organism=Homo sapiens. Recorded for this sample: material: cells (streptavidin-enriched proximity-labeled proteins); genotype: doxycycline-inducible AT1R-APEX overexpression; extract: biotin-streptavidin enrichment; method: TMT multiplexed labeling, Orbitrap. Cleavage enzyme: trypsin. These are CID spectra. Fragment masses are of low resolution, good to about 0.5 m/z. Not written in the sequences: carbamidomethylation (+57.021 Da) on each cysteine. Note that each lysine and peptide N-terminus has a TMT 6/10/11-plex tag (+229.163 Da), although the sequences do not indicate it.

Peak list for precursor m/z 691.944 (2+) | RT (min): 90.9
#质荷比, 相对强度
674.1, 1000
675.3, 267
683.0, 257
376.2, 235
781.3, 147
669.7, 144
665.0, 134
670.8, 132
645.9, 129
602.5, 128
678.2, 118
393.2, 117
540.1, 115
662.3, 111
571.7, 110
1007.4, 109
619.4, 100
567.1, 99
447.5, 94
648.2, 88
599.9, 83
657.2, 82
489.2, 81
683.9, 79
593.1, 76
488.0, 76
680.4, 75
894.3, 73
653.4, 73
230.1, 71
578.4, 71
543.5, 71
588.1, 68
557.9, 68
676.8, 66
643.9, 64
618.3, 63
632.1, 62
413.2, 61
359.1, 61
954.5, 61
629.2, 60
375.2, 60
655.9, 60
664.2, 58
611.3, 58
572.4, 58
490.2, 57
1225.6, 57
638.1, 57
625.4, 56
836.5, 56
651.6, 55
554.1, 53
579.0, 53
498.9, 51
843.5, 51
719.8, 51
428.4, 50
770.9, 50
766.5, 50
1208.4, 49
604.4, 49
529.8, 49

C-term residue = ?
Lysine [K].

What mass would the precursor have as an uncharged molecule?
Take the m/z, subtract 1.00728, multiply what remains by 2, and you get 1381.873 Da.

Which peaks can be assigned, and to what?
y1-NH3 = 359.1; y1 = 376.2; b1 = 393.2; y2 = 489.2; b2 = 540.1; y3 = 602.5; a3 = 625.4; b3 = 653.4; parent-H2O++ = 683.0; b4 = 781.3; y5 = 843.5; b5 = 894.3; b6 = 1007.4

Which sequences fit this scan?
1. YFLQLLK (99%)

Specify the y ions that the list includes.
y1, y2, y3 and y5.

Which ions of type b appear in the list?
b1, b2, b3, b4, b5 and b6.

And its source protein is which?
Type-1 angiotensin II receptor (AGTR1, P30556), residues 312 to 318.